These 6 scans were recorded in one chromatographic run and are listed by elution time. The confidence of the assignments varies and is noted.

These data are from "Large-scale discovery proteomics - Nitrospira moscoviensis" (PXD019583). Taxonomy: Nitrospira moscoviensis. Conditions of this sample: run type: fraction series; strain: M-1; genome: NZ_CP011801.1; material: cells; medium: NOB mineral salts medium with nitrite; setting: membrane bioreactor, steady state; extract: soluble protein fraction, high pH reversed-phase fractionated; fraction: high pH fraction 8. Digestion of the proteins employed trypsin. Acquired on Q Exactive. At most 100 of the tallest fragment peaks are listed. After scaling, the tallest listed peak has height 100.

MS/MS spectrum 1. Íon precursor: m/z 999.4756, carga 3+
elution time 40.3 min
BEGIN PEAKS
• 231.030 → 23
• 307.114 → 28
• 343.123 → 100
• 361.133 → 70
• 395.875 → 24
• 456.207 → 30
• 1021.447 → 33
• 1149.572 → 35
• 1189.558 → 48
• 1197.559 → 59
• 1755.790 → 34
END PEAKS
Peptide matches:
1) DSGTIKPAAIHNGEGTC[+57.0215]HYFHQTINAR via the M+1 peak: 0.60
Fragment ions:
| m/z | ion |
|---|---|
| 343.123 | b4-H2O |
| 361.133 | b4 |
| 1197.559 | y21^2 |
| 1149.572 | y9 |
| 1021.447 | y17^2 |
| 456.207 | b5-H2O |

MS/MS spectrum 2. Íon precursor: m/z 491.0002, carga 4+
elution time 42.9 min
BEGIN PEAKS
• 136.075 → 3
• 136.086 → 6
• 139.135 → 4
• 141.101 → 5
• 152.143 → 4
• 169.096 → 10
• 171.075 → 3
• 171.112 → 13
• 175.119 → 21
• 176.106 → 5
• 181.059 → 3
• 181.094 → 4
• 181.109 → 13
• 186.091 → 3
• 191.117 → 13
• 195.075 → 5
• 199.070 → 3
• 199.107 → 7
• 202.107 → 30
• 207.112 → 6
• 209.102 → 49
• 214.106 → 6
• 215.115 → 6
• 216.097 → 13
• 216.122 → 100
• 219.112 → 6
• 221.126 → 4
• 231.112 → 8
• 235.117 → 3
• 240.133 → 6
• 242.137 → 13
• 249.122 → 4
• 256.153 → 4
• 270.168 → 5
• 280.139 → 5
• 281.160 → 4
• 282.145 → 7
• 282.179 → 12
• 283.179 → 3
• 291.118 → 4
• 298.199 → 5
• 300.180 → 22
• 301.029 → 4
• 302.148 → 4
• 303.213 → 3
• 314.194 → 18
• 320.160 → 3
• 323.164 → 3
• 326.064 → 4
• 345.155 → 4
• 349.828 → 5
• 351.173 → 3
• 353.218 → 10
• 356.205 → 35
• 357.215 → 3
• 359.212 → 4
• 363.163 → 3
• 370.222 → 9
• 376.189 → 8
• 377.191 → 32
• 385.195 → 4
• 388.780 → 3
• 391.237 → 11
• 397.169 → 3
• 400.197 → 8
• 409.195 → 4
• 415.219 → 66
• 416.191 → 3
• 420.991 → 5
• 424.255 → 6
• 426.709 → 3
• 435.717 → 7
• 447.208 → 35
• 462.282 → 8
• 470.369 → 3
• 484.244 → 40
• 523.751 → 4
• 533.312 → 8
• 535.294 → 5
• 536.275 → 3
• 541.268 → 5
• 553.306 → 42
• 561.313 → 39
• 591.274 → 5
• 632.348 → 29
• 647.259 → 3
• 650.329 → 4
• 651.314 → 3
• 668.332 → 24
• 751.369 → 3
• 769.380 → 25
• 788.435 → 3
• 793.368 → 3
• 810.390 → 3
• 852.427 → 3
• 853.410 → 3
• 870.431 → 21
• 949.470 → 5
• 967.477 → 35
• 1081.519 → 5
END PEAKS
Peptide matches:
1) HAPALAAFTNPTTN[+0.9840]SYKR: 0.99
Fragment ions:
| m/z | ion |
|---|---|
| 209.102 | b2 |
| 553.306 | y4 |
| 484.244 | y8^2 |
| 561.313 | b6 |
| 967.477 | y8 |
| 377.191 | b4 |
| 632.348 | b7 |
| 769.380 | y6 |
| 668.332 | y5 |
| 870.431 | y7 |
| 175.119 | y1 |
| 216.097 | TN internal |
| 181.109 | a2 |
| 171.112 | PT-CO internal |
| 191.117 | AF-CO internal |
| 282.179 | PAL internal |
| 169.096 | AP internal |
| 353.218 | APAL internal |
| 231.112 | FT-H2O internal |
| 376.189 | y6-H2O^2 |
| 199.107 | PT internal |
| 435.717 | y7^2 |
| 240.133 | APA internal |
| 424.255 | PALAA internal |
| 219.112 | AF internal |
| 949.470 | y8-H2O |
| 141.101 | AP-CO internal |
| 1081.519 | y9 |
| 541.268 | y9^2 |
| 535.294 | y4-H2O |
| 345.155 | FTN-H2O internal |
| 221.126 | FT-CO internal |
| 249.122 | FT internal |
| 302.148 | AFT-H2O internal |
| 650.329 | y5-H2O |
| 281.160 | b6^2 |
| 385.195 | y6^2 |
| 426.709 | y7-H2O^2 |
| 303.213 | y2 |
| 852.427 | y7-H2O |
| 323.164 | y8^3 |
| 853.410 | y7-NH3 |
| 320.160 | AFT internal |
| 651.314 | y5-NH3 |
| 751.369 | y6-H2O |
| 136.075 | imm(Y) |
| 536.275 | y4-NH3 |
| 363.163 | FTN internal |

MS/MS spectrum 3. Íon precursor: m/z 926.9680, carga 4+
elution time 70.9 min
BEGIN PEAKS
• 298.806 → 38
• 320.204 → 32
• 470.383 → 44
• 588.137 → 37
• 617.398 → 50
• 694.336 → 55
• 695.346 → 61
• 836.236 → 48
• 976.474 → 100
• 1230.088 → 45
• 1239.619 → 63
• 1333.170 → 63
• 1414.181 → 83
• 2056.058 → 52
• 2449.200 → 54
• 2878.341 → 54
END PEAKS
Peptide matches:
1) LVFSSTAAVYGEPAKQPIEERDPLQPANPYGETK via the M+2 peak: 0.60
Fragment ions:
| m/z | ion |
|---|---|
| 976.474 | y9 |
| 1414.181 | y25^2 |
| 1239.619 | y22^2 |
| 694.336 | y6 |

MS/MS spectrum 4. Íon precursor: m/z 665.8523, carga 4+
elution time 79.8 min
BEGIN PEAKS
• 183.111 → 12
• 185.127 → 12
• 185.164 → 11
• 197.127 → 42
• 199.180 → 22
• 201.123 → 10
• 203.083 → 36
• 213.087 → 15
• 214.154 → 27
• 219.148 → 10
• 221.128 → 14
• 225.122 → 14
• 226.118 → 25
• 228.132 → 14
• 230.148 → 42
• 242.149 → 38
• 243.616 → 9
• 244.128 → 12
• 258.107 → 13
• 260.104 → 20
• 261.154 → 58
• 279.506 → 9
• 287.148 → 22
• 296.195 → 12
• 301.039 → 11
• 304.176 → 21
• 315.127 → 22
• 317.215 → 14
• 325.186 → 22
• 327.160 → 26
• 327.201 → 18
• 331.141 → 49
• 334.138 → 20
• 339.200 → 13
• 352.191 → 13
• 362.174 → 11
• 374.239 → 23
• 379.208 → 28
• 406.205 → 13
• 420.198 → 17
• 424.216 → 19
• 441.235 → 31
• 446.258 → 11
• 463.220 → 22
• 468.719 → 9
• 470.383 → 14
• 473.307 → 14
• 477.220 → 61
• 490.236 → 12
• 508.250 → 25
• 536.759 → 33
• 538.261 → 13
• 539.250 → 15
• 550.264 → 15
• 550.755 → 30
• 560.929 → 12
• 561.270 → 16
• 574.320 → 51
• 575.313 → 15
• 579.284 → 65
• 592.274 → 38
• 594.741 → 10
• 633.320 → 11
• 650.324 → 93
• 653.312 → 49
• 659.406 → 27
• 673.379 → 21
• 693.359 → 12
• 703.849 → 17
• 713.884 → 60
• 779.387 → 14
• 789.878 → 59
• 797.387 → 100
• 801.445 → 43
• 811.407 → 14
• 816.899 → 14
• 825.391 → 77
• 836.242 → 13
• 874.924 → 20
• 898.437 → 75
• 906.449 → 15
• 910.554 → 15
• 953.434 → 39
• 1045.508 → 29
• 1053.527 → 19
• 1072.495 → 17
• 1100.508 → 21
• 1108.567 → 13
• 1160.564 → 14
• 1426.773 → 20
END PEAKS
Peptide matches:
1) AMQLGAADFVTKPFTGDHISVVINK via the M+1 peak: 0.90
Fragment ions:
| m/z | ion |
|---|---|
| 713.884 | y13^2 |
| 261.154 | y2 |
| 331.141 | b3 |
| 203.083 | b2 |
| 659.406 | y6 |
| 374.239 | y3 |
| 1426.773 | y13 |
| 473.307 | y4 |
| 1108.567 | y21^2 |
| 244.128 | y2-NH3 |

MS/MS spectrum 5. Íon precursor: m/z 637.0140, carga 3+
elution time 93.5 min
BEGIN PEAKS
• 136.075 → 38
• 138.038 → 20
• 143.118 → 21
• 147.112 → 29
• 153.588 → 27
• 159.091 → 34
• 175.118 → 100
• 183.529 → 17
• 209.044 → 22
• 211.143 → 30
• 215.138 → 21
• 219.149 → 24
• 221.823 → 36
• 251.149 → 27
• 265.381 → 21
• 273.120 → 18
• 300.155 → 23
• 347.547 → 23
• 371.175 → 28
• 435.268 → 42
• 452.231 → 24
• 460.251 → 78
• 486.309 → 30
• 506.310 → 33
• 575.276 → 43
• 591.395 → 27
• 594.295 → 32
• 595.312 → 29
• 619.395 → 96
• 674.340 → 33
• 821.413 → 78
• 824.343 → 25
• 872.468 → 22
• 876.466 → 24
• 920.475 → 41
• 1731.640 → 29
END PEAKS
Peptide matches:
1) IHALALPC[+57.0215]LVFVN[+0.9840]GLDR: 0.99
Fragment ions:
| m/z | ion |
|---|---|
| 175.118 | y1 |
| 619.395 | b6 |
| 460.251 | y4 |
| 821.413 | y7 |
| 575.276 | y5 |
| 435.268 | b4 |
| 920.475 | y8 |
| 506.310 | b5 |
| 674.340 | y6 |
| 211.143 | LP internal |
| 371.175 | LPC[+57.0215] internal |
| 251.149 | b2 |
| 591.395 | a6 |
| 876.466 | b8 |
| 452.231 | y8-NH3^2 |
| 273.120 | y2-NH3 |

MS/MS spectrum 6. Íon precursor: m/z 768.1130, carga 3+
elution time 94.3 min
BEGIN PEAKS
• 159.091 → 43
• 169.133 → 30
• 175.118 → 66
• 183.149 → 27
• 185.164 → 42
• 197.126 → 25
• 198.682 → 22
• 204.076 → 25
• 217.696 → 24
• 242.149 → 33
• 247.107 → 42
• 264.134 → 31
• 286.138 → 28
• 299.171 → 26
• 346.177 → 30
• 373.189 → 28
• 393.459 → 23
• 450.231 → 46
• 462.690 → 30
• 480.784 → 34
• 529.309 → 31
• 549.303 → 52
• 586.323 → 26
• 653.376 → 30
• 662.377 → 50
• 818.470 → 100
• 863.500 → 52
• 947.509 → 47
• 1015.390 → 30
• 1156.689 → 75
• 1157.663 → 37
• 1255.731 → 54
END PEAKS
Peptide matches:
1) LGFVVHPLPPVVVEGVIVSSTR via the M+1 peak: 0.99
Fragment ions:
| m/z | ion |
|---|---|
| 818.470 | y8 |
| 1156.689 | b11 |
| 175.118 | y1 |
| 1255.731 | b12 |
| 863.500 | b8 |
| 549.303 | y5 |
| 662.377 | y6 |
| 947.509 | y9 |
| 450.231 | y4 |
| 480.784 | b9^2 |
| 529.309 | b10^2 |
| 169.133 | PV-CO internal |
| 653.376 | b6 |
| 346.177 | y3-NH3 |
| 286.138 | VEG internal |
| 197.126 | PV internal |